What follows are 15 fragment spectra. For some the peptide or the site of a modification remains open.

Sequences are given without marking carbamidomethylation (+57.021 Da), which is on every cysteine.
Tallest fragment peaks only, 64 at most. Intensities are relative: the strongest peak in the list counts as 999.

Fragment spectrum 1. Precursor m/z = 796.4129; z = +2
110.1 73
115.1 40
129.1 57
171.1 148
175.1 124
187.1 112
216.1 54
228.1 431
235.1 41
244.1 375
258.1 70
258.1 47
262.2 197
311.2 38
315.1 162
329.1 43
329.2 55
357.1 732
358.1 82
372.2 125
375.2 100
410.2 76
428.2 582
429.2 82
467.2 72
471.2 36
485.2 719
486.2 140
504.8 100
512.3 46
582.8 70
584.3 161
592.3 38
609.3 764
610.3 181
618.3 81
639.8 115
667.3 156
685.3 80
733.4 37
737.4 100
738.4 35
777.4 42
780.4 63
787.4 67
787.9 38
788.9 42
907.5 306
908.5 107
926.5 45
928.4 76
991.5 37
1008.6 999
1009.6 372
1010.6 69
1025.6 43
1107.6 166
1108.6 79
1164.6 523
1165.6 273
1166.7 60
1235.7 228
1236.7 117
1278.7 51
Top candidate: no peptide assigned

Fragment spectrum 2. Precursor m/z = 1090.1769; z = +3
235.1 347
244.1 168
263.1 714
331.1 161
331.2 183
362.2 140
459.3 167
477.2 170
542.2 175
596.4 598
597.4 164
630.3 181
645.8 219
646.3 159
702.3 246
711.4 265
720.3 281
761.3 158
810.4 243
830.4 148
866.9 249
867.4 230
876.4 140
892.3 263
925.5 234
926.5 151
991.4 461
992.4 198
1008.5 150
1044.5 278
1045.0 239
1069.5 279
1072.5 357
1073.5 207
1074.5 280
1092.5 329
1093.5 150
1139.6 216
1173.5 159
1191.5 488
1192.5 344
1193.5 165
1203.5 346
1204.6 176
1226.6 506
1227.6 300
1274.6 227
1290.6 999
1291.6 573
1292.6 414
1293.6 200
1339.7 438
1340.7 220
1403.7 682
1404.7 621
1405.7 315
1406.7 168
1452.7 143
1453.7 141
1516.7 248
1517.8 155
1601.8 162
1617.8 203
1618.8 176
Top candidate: no reliable match

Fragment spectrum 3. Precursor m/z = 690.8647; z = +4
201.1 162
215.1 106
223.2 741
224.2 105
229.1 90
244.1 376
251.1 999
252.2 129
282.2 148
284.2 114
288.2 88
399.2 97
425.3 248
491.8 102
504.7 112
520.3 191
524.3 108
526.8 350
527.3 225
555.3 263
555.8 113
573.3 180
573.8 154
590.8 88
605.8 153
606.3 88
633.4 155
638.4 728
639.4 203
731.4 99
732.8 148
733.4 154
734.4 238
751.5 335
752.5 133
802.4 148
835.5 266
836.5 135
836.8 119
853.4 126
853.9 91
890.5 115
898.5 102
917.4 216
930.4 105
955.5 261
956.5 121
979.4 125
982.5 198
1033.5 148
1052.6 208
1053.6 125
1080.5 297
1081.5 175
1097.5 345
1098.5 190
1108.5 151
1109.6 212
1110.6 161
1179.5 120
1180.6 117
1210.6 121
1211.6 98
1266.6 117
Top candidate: no reliable match

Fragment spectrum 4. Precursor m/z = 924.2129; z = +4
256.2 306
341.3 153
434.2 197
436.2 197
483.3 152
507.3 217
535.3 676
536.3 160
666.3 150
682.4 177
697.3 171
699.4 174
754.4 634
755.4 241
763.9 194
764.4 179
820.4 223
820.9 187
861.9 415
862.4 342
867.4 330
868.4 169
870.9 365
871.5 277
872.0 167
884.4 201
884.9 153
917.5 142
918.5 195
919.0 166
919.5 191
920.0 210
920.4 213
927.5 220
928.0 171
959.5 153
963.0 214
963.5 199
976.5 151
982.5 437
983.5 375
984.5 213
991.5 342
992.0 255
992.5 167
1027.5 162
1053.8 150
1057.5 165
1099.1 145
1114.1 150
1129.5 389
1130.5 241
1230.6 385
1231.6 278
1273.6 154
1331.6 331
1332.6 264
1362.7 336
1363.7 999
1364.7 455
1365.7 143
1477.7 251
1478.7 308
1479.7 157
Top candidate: no peptide assigned

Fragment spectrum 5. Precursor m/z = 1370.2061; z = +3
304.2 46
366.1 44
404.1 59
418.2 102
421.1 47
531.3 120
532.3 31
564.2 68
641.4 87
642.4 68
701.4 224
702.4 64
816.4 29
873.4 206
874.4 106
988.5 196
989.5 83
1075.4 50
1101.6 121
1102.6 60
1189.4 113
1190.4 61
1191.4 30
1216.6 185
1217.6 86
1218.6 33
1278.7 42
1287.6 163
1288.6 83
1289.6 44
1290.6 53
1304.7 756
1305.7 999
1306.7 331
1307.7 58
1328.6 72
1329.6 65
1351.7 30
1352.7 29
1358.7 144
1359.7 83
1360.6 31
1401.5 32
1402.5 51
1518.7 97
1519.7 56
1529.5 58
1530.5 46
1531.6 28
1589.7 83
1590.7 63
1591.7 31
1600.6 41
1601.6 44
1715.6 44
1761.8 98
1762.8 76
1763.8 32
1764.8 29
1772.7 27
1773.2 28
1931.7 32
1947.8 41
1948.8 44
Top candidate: no peptide assigned

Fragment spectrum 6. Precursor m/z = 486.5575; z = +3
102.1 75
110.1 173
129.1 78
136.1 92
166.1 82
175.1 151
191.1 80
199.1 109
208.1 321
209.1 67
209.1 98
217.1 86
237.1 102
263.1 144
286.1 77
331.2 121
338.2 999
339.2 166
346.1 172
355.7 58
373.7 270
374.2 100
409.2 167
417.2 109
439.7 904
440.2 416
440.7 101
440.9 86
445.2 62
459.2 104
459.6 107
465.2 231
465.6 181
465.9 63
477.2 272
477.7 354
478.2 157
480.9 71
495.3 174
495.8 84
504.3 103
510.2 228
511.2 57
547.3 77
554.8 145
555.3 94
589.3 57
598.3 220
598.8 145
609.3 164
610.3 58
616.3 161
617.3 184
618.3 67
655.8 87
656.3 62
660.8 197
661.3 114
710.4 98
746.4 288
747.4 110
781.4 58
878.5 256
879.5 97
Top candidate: SILHQS[Phospho]GGPYYR - about even; S[Phospho]ILHQSGGPYYR - about even
Same sequence; the site is what is uncertain.
Peak labels (top candidate): 338.2 = y2; 439.7 = y7 2+; 746.4 = b6; 373.7 = b6 2+; 598.3 = y4; 110.1 = imm(H); 175.1 = y1; 747.4 = b6 iso1; 504.3 = y8 2+; 136.1 = imm(Y); 286.1 = a3; 480.9 = p-H2O 3+; 781.4 = y7-H3PO4

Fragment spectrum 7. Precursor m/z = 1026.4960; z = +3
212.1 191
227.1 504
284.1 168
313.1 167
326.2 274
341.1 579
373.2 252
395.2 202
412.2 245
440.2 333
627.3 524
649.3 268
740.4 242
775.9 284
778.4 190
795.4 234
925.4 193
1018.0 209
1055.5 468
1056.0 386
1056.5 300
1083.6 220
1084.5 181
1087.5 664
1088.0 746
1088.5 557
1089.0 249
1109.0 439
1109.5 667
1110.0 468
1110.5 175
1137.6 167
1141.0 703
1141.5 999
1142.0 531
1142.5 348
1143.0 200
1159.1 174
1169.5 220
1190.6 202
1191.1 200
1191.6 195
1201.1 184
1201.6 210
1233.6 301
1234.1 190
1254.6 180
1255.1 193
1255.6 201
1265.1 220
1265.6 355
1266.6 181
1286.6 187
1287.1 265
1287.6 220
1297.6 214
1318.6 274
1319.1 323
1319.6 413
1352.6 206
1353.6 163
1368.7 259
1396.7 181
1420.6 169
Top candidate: unassigned

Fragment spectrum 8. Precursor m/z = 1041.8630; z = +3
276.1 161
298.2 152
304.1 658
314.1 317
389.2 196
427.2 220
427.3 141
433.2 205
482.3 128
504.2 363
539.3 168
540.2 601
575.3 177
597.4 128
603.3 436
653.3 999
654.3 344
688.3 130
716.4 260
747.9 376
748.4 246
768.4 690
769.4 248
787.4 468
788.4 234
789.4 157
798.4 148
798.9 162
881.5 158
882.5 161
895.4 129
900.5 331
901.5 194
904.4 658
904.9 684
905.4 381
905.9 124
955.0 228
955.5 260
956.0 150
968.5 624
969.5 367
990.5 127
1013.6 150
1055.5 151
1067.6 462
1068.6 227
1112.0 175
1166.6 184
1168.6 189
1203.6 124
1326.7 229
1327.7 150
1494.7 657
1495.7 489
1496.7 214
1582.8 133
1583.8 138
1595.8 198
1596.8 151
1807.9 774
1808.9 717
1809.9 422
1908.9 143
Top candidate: no reliable match

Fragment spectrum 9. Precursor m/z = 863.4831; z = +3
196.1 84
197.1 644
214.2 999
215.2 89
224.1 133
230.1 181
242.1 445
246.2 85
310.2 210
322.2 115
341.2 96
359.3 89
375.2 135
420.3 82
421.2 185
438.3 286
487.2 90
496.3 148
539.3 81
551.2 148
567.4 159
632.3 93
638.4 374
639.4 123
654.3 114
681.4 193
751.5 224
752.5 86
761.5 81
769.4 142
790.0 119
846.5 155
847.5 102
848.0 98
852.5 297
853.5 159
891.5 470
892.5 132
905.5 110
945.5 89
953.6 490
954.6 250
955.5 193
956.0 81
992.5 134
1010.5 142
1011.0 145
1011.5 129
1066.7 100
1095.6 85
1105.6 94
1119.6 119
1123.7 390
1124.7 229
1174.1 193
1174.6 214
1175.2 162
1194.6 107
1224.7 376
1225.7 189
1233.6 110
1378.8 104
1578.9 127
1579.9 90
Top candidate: no reliable match

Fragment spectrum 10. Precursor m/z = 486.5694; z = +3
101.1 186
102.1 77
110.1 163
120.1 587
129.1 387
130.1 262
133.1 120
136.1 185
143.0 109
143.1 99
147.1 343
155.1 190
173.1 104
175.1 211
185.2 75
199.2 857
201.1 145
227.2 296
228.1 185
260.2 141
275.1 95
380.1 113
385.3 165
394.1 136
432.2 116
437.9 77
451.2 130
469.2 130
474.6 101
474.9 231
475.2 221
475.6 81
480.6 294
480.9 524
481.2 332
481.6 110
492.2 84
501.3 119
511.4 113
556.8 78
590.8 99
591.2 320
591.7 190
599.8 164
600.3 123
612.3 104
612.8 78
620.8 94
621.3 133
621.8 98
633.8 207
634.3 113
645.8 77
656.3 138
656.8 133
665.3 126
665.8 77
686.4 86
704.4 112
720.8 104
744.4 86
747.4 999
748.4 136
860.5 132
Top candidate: VVGEDVATSS[Phospho]SAKK - less likely; VVGEDVATSSS[Phospho]AKK - less likely; VVGEDVATS[Phospho]SSAKK - less likely; VVGEDVAT[Phospho]SSSAKK - less likely
Same sequence; the site is what is uncertain.
Peak labels (top candidate): 199.2 = b2; 480.9 = p-H2O 3+; 129.1 = y1-H2O; 147.1 = y1; 385.3 = b4; 656.3 = b13 2+; 600.3 = y5; 275.1 = y2; 556.8 = b11 2+

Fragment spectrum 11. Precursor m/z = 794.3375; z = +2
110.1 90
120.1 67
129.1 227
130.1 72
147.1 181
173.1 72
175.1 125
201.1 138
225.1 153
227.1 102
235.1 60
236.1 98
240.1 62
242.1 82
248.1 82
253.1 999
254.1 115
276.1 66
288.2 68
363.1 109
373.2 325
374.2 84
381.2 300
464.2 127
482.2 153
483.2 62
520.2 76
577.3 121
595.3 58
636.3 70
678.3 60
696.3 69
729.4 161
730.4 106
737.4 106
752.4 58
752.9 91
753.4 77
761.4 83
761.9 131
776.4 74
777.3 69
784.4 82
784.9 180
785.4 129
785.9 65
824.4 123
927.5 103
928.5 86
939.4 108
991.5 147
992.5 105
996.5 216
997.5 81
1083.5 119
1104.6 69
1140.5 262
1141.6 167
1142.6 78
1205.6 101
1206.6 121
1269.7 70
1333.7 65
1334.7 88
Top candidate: no peptide assigned

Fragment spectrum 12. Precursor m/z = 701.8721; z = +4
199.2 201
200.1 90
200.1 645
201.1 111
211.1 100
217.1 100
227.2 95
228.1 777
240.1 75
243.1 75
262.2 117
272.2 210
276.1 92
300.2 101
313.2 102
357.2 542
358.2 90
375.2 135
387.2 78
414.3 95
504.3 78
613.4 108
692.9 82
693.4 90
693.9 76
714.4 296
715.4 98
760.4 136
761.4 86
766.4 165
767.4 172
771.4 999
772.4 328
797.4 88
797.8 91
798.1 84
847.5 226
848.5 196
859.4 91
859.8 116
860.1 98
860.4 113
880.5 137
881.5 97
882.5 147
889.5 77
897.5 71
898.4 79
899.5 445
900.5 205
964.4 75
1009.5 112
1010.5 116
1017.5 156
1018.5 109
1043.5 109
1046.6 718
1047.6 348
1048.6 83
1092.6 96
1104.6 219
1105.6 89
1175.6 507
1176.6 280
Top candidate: no reliable match

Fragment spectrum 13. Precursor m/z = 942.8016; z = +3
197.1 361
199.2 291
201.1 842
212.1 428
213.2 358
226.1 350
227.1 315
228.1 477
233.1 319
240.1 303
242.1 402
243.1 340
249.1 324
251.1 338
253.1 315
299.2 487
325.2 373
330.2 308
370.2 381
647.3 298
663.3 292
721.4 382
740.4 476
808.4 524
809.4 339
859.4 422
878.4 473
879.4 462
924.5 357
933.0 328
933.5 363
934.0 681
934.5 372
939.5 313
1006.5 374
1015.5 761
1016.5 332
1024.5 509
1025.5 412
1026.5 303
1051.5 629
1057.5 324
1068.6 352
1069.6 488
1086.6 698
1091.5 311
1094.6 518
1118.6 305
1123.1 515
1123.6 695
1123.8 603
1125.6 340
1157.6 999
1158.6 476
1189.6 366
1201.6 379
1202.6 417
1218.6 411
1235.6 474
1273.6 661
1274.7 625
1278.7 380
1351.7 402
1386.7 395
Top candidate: unidentified

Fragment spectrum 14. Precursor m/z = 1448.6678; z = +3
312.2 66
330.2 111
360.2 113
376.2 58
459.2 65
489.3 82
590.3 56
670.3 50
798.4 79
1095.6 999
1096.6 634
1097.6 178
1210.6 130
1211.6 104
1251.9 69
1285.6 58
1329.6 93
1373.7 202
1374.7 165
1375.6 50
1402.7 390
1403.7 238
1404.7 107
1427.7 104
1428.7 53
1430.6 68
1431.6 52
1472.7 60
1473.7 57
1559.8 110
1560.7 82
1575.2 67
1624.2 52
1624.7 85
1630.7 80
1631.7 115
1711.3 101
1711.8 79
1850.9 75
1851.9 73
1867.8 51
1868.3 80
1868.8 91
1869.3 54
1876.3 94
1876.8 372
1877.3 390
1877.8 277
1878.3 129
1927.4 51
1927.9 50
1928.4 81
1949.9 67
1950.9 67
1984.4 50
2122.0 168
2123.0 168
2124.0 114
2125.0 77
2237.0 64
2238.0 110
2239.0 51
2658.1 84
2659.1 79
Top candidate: none found

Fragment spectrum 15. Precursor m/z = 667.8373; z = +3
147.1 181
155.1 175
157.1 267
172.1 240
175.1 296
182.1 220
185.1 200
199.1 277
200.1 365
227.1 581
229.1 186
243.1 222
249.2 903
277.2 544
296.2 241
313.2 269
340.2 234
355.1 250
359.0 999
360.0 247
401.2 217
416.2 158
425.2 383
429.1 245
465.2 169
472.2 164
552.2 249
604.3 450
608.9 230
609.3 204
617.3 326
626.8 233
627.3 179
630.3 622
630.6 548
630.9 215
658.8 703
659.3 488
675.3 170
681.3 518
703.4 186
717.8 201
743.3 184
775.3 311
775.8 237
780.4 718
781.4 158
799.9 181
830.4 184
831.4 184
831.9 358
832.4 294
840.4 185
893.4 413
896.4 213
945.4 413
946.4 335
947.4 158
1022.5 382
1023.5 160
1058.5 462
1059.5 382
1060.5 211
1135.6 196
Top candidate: none found

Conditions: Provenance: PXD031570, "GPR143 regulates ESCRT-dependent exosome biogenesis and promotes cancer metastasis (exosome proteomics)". This one is from Homo sapiens. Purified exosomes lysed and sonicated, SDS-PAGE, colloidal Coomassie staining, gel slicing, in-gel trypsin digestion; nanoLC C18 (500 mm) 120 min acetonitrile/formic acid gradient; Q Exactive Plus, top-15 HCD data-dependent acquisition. MS2 resolution: low (0.5 m/z tolerance).